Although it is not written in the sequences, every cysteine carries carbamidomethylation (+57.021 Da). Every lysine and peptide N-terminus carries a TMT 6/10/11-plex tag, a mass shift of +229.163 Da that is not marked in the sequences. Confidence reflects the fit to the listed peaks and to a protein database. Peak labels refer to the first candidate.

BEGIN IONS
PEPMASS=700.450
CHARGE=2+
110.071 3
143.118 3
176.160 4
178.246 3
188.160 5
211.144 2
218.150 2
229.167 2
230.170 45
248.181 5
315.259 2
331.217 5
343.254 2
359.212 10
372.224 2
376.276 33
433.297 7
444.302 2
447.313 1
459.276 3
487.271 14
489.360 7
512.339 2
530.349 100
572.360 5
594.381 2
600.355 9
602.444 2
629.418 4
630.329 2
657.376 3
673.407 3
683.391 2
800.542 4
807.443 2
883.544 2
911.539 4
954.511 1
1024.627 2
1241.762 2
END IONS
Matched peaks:
230.170: cleaved tag
331.217: a1+
359.212: b1+
376.276: y1+
459.276: a2+
487.271: b2+
489.360: y2+
512.339: y7-H2O++
572.360: a3+
600.355: b3+
602.444: y3+
683.391: b4-H2O+
800.542: y5+
883.544: a6+
911.539: b6+
1024.627: b7+
Best candidate: EQLTPLIK (confidence 99%)
Modifications: only the fixed ones
Chemical formula: C59[13C]8H116N12[15N]2O17
Calculated mass: 1398.8852 Da
Bonds covered: 6 of 7
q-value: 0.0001
Protein: Apolipoprotein A-II (APOA2, P02652)
Organism: Homo sapiens
Observed mass: 1398.885 Da
Residues whose order the peaks leave open: T4-P5

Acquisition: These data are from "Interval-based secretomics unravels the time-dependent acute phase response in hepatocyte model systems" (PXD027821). Organism: Homo sapiens. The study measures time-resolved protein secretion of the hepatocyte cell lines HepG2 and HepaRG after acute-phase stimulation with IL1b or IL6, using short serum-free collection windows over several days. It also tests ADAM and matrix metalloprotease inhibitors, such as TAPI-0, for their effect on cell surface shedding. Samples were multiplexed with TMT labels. Recorded for this sample: material: secretome (cell culture supernatant). Digested with trypsin. Spectrometer: Q Exactive.